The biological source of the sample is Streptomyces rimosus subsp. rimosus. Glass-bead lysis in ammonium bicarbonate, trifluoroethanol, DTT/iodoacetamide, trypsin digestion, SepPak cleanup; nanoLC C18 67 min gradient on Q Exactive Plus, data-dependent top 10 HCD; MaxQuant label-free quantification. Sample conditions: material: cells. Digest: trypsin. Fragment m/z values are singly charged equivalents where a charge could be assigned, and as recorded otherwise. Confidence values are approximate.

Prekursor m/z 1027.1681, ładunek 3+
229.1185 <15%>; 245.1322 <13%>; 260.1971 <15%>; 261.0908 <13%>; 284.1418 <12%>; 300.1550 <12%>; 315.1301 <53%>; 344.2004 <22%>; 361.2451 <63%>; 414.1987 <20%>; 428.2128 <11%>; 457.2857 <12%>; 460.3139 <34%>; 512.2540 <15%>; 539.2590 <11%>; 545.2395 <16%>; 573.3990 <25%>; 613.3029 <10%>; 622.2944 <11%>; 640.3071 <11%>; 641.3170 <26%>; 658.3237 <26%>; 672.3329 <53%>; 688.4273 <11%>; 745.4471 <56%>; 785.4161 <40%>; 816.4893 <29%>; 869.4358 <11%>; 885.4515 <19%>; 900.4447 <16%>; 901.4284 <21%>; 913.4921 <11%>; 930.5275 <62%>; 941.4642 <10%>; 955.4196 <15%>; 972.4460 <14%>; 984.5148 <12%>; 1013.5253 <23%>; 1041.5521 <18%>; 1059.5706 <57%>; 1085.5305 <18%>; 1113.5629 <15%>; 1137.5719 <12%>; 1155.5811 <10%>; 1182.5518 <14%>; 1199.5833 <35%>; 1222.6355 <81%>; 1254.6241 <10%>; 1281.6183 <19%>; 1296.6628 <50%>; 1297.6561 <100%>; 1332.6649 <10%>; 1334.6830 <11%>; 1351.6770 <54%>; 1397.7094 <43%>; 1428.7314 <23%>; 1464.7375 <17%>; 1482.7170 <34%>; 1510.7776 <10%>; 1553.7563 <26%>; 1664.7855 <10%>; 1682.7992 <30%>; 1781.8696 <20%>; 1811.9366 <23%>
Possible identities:
#1 GQEVMLNEALNVVEAMEYENAGDIVTLK 99%
Chemical formula: C132H215N33O47S2; Calculated mass: 3078.4890 Da; Error: -2.1 ppm; Backbone bonds with an ion: 22 of 27; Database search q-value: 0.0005; Protein match: AAA ATPase forming ring-shaped complexes (arc, A0ABY3ZAC1); Protein positions: 135-162; Species: Streptomyces rimosus; Precursor neutral mass: 3078.482 Da; Stretches of unproven order: G1-E3, N7-A9, L27-K28
What each peak is:
229.1185 <15%> "int(EV)"; 245.1322 <13%> "int(ML)"; 260.1971 <15%> "y2"; 261.0908 <13%> "int(ME)"; 284.1418 <12%> "?"; 300.1550 <12%> "int(VEA)"; 315.1301 <53%> "b3"; 344.2004 <22%> "int(VML)"; 361.2451 <63%> "y3"; 414.1987 <20%> "b4"; 428.2128 <11%> "int(LNEA)"; 457.2857 <12%> "?"; 460.3139 <34%> "y4"; 512.2540 <15%> "?"; 539.2590 <11%> "?"; 545.2395 <16%> "b5"; 573.3990 <25%> "y5"; 613.3029 <10%> "?"; 622.2944 <11%> "?"; 640.3071 <11%> "b6-H2O"; 641.3170 <26%> "?"; 658.3237 <26%> "b6"; 672.3329 <53%> "?"; 688.4273 <11%> "y6"; 745.4471 <56%> "y7"; 785.4161 <40%> "?"; 816.4893 <29%> "y8"; 869.4358 <11%> "?"; 885.4515 <19%> "?"; 900.4447 <16%> "?"; 901.4284 <21%> "?"; 913.4921 <11%> "?"; 930.5275 <62%> "y9"; 941.4642 <10%> "?"; 955.4196 <15%> "b9-NH3"; 972.4460 <14%> "b9"; 984.5148 <12%> "?"; 1013.5253 <23%> "?"; 1041.5521 <18%> "y10-H2O"; 1059.5706 <57%> "y10"; 1085.5305 <18%> "b10"; 1113.5629 <15%> "?"; 1137.5719 <12%> "?"; 1155.5811 <10%> "?"; 1182.5518 <14%> "b11-NH3"; 1199.5833 <35%> "b11"; 1222.6355 <81%> "y11"; 1254.6241 <10%> "?"; 1281.6183 <19%> "b12-NH3"; 1296.6628 <50%> "?"; 1297.6561 <100%> "?"; 1332.6649 <10%> "?"; 1334.6830 <11%> "?"; 1351.6770 <54%> "y12"; 1397.7094 <43%> "b13"; 1428.7314 <23%> "?"; 1464.7375 <17%> "?"; 1482.7170 <34%> "y13"; 1510.7776 <10%> "?"; 1553.7563 <26%> "y14"; 1664.7855 <10%> "y15-H2O"; 1682.7992 <30%> "y15"; 1781.8696 <20%> "y16"; 1811.9366 <23%> "?"